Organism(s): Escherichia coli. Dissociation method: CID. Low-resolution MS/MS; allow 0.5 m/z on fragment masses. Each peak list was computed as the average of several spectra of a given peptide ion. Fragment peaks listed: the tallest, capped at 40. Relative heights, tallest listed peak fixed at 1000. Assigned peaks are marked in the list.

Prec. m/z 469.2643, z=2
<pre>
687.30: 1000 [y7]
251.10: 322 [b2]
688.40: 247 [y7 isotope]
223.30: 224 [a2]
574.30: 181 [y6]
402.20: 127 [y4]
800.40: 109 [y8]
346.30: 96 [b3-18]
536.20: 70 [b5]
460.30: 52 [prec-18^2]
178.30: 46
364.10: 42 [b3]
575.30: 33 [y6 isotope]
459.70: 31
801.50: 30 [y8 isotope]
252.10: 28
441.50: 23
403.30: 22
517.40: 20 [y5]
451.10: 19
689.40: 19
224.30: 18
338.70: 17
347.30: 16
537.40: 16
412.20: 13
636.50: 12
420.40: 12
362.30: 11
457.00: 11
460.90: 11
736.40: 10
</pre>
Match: HIIGDVAGR
Assignment confidence: 99%
Elemental formula: C40H68N14O12
Share of listed intensity explained: 88%
Bond coverage: 5 of 8
From protein: Ribose-phosphate pyrophosphokinase (prs, P0A717)
Location: 206-214
Protein's organism: Escherichia coli